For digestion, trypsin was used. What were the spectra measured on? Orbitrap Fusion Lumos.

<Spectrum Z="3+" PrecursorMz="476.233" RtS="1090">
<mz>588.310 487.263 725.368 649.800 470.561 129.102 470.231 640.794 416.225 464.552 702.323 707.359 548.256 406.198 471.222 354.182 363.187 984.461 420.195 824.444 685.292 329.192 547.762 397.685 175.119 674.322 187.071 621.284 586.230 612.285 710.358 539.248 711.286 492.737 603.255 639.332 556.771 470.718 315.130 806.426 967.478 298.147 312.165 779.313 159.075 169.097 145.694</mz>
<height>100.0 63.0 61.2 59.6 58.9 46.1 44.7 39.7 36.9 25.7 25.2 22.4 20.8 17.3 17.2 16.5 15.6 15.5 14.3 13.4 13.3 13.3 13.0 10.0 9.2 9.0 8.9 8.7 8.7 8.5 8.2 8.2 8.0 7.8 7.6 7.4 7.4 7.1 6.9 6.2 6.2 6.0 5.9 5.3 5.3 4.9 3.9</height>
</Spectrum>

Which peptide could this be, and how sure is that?
1. KGEQC[+57.0215]VHTASGPR, near certain

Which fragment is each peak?
- y1, 175.119
- y3, 329.192
- y4, 416.225
- y5, 487.263
- y6, 588.310
- y7, 725.368
- y7++, 363.187
- y8, 824.444
- y9, 984.461
- y9++, 492.737
- y10++, 556.771
- y11++, 621.284
- y12++, 649.800
- b5, 603.255
- b6, 702.323
- b7++, 420.195
- b8++, 470.718
- y3-NH3, 312.165
- y7-H2O, 707.359
- y7-H2O++, 354.182
- y8-H2O, 806.426
- y10-H2O++, 547.762
- y10-NH3++, 548.256
- y11-H2O++, 612.285
- y12-H2O++, 640.794
- b2-NH3, 169.097
- b5-NH3, 586.230
- b6-NH3, 685.292
- precursor-H2O+++, 470.231
- precursor-NH3+++, 470.561
- internal AS, 159.075
- internal GE, 187.071
- internal GEQ, 315.130

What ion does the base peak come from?
The signal at m/z 588.310 corresponds to y6, namely the last 6 residues (TASGPR), charge 1+.

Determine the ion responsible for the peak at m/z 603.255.
What appears at m/z 603.255 is b5, namely the first 5 residues (KGEQC), charge 1+.